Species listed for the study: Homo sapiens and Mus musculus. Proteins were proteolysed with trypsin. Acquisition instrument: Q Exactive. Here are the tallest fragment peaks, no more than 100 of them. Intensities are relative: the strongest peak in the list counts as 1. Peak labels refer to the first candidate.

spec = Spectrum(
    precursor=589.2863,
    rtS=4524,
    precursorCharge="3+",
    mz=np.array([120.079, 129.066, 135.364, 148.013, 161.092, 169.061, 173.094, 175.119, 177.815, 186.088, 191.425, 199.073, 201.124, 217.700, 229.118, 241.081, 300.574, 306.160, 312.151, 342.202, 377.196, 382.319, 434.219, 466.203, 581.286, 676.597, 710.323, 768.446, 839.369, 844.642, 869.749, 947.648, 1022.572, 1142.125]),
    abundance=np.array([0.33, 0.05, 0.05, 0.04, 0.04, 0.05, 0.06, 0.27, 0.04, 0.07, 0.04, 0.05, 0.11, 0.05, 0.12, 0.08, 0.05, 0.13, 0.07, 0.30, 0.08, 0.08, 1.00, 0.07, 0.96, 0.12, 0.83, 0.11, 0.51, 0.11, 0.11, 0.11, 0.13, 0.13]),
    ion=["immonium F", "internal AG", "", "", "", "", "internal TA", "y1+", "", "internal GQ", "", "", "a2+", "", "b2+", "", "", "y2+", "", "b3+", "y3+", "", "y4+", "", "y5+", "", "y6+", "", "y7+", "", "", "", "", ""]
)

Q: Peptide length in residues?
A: 16 residues.

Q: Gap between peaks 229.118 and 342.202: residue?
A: The gap amounts to 113.084; the matching residue is leucine or isoleucine (L/I) at residue mass 113.084.

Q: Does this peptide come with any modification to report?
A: No, none.

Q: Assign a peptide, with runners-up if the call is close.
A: LDILDTAGQEEFGAMR
ID confidence: 99%
Not ruled out: -

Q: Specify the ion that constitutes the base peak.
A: m/z 434.219 is labelled y4+, which refers to the last 4 residues (GAMR), charge 1+.

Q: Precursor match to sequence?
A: The error is +1.0 ppm relative to the theoretical m/z of 589.2857.

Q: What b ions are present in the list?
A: b2 and b3.